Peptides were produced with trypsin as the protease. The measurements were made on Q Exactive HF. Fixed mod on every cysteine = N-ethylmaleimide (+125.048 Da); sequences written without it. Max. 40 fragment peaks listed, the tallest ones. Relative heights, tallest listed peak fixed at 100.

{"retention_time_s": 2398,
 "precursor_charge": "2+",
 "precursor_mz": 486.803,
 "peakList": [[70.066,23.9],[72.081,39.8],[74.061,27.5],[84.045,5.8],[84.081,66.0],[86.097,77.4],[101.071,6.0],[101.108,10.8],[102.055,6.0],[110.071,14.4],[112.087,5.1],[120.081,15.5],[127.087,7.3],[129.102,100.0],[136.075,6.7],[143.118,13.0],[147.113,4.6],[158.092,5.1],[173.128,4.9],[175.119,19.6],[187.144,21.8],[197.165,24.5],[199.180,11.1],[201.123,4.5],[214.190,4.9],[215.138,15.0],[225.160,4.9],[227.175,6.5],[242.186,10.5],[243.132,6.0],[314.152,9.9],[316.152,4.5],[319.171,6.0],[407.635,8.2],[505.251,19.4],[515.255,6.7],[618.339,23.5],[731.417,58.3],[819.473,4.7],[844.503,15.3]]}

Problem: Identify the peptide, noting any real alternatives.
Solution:
1) KILLWSGR 99%

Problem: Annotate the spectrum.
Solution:
immonium K-NH3 84.081
immonium L/I 86.097
a1 101.108
immonium R-NH3 112.087
y1-NH3 158.092
y1 175.119
a2 214.190
b2-NH3 225.160
b2 242.186
y3 319.171
y4 505.251
y5 618.339
y6 731.417
y7 844.503